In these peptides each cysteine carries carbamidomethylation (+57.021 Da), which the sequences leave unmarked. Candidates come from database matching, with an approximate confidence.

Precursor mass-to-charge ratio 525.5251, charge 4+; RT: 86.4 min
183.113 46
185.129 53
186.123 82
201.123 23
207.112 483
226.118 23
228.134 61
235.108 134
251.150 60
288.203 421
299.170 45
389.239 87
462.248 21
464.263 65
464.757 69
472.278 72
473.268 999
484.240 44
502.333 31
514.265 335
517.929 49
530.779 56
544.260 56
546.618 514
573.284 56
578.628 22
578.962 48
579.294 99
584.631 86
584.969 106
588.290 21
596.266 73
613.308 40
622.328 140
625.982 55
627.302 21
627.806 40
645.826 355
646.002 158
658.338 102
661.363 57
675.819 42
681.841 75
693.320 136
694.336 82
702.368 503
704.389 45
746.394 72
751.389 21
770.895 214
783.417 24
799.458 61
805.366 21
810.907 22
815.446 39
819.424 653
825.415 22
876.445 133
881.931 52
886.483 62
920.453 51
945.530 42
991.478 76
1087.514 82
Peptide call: YAINPHLTEDQRFPQ(deam)LR
Probability correct: 90%
Next best: YAINPHLTEDQ(deam)RFPQLR (prob. 5%)
The site of the modification is ambiguous.
Mods: deamidation on Q15 | Chemical formula: C94H143N27O28 | Error: +5.6 ppm | Explained intensity: 75% | Protein match: RNA-binding protein NOB1 (NOB1, Q9ULX3) | Residues: 334-350 | Organism: Homo sapiens | Neutral mass: 2098.071 Da | Stretches of unproven order: T8-E9, Q11-R12, F13-Q15, L16-R17
Fragment assignments for the first candidate: y2 at 288.203 | y5 at 661.363 | y7 at 945.530 | y7++ at 473.268 | y8++ at 530.779 | y10++ at 645.826 | y11++ at 702.368 | y12++ at 770.895 | y12+++ at 514.265 | y13++ at 819.424 | y13+++ at 546.618 | y14++ at 876.445 | y14+++ at 584.631 | y15+++ at 622.328 | y16+++ at 646.002 | b2 at 235.108 | y7-NH3++ at 464.757 | y13-NH3++ at 810.907 | a2 at 207.112 | AI internal at 185.129 | IN internal at 228.134 | HL internal at 251.150 | AIN internal at 299.170 | INPH internal at 462.248 | PHLTED internal at 693.320 | y14+++ M+1 at 584.969

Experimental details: Sample source (organism): Homo sapiens. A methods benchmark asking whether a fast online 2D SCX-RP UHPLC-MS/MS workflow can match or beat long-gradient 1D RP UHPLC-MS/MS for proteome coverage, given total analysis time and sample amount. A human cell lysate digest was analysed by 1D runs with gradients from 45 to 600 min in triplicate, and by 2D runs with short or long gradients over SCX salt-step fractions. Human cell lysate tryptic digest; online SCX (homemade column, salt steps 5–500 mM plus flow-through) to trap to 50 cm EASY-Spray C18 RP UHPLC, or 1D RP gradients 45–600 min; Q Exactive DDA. Conditions of this sample: run type: fraction series; material: cell lysate tryptic digest; method: 2D SCX-RP UHPLC-MS/MS, long gradients; fraction: SCX 100 mM salt step. Enzyme: trypsin. Frag. method: HCD.